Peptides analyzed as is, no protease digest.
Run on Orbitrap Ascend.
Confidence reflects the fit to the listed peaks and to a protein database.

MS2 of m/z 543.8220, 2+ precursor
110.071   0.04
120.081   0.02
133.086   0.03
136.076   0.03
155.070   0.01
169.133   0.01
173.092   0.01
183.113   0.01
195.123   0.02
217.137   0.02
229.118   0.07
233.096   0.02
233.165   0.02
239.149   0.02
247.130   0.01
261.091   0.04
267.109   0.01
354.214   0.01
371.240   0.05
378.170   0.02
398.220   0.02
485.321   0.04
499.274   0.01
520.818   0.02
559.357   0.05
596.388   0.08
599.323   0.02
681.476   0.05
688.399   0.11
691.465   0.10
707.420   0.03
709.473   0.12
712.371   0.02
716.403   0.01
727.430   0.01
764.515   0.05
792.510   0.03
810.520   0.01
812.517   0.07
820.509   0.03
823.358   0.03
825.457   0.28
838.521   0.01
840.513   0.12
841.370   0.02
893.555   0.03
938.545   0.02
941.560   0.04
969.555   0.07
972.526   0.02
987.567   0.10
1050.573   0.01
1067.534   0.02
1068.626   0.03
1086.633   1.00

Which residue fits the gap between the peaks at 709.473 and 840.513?
The interval measures 131.040 and matches methionine (M), residue mass 131.040.

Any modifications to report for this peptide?
No, none.

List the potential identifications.
RLTPKLMEV (very high, 99%)

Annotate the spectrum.
229.118 y2-H2O, 247.130 y2, 354.214 b3-NH3, 371.240 b3, 378.170 y3, 596.388 b5, 599.323 internal-PKLME, 681.476 a6, 691.465 b6-H2O, 709.473 b6, 716.403 y6, 812.517 a7, 840.513 b7, 941.560 a8, 969.555 b8, 1086.633 prec

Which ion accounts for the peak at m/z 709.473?
m/z 709.473 corresponds to b6, i.e. the first 6 residues (RLTPKL), charge 1+.

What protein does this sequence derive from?
Eukaryotic translation initiation factor 3 subunit H (EIF3H, O15372), residues 168 to 176.

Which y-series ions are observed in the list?
y2, y3 and y6.

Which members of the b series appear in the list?
b3, b5, b6, b7 and b8.